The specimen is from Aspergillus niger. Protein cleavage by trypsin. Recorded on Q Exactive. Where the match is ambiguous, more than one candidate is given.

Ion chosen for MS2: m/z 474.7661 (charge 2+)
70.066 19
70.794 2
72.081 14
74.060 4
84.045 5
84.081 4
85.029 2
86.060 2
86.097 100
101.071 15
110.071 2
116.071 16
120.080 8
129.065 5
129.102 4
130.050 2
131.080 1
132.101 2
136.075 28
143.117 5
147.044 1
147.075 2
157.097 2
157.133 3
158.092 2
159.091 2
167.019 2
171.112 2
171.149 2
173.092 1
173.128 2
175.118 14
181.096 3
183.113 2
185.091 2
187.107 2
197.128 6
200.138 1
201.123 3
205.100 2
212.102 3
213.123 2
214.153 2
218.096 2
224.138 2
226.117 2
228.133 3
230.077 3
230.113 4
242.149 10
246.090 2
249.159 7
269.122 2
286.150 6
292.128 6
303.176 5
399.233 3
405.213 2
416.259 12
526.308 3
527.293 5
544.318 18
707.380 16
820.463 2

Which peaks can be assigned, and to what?
175.118 (y1+ +R); 303.176 (y2+ +Q); 416.259 (y3+ +L); 544.318 (y4+ +Q); 707.380 (y5+ +Y); 820.463 (y6+ +L); 129.065 (b2+ +GA); 242.149 (b3+ +L); 405.213 (b4+ +Y); 158.092 (y1-NH3+); 286.150 (y2-NH3+); 399.233 (y3-NH3+); 526.308 (y4-H2O+); 527.293 (y4-NH3+); 224.138 (b3-H2O+); 101.071 (a2+); 214.153 (a3+); 292.128 (internal YQ); 84.045 (immonium Q-NH3); 86.097 (immonium L/I); 136.075 (immonium Y)

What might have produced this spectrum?
GALYQLQR
Probability: 99%